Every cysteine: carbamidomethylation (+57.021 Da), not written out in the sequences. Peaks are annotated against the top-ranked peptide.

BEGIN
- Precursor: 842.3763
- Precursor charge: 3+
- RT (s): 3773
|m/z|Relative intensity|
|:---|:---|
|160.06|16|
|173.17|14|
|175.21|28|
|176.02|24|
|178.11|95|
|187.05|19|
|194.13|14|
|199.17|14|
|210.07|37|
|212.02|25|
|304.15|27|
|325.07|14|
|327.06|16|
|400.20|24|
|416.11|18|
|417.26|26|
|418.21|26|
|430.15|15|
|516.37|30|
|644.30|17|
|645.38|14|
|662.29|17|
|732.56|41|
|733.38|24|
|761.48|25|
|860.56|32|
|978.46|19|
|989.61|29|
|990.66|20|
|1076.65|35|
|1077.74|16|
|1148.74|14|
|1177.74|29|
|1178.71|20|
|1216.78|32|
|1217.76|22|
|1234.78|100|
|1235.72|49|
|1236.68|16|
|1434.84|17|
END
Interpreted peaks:
175.21 → y_1 +R
304.15 → y_2 +E
417.26 → y_3 +I
516.37 → y_4 +V
732.56 → y_6 +SE
860.56 → y_7 +Q
989.61 → y_8 +E
1076.65 → y_9 +S
1177.74 → y_10 +T
1234.78 → y_11 +G
1434.84 → y_13 +SI
662.29 → b_5
761.48 → b_6 +V
978.46 → b_8 +CG
644.30 → b_5-H2O
400.20 → b_3-H2O or y_3-NH3
733.38 → y_6 iso1
990.66 → y_8 iso1
1077.74 → y_9 iso1
1235.72 → y_11 iso1
Leading candidate: CQEDEVCGISIGTSEQSEVIER (secure, 99%)
Modified residues: only the fixed ones
Theoretical neutral mass: 2524.1057 Da
Mass error: +0.5 ppm
Share of listed intensity explained: 57%
Backbone bonds with an ion: 14 of 21
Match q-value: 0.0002
Neutral mass: 2524.107 Da

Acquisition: Proteolysis was carried out with trypsin. For these spectra the fragmentation method was HCD. Fragments were measured at unit resolution, so match them within 0.5 m/z.